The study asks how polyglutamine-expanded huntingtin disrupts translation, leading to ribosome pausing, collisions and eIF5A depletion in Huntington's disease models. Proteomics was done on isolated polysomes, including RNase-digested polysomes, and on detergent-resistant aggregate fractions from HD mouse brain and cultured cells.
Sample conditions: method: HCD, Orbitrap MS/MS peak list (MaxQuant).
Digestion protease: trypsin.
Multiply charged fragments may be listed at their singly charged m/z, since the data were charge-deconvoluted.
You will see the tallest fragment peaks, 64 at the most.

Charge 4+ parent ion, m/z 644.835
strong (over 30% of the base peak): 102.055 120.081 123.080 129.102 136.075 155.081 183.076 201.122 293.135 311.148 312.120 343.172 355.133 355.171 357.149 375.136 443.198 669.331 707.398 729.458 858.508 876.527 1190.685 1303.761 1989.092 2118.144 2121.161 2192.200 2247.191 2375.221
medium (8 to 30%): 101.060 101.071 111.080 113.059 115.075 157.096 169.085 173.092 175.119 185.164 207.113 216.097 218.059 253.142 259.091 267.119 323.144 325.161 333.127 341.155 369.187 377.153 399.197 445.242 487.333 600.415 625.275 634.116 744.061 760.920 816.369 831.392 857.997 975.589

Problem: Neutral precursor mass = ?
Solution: Take the m/z, subtract 1.00728, multiply what remains by 4, and you get 2575.311 Da.

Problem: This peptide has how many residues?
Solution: It has 22 residues.

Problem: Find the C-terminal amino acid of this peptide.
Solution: R = arginine.

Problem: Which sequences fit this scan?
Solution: EAEEENLNKSEISQVFEIALKR
Conf.: 0.99

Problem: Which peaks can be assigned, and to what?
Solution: 876.527 y7; 120.081 immonium F; 102.055 a1; 1190.685 y10; 2247.191 y19; 183.076 b2-H2O; 1989.092 y17; 1303.761 y11; 2118.144 y18; 729.458 y6; 312.120 b3-H2O; 858.508 y7-H2O; 175.119 y1; 173.092 a2; 975.589 y8; 487.333 y4; 101.071 immonium Q; 600.415 y5

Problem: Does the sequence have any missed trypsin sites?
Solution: Missed after K9 and K21; count 2.

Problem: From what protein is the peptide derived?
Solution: Double-stranded RNA-binding protein Staufen homolog 1 (Stau1, Q9Z108, Mus musculus), residues 87 to 108.

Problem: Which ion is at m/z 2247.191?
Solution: The ion observed at m/z 2247.191 is y19. It represents the last 19 residues (EENLNKSEISQVFEIALKR), charge 1+.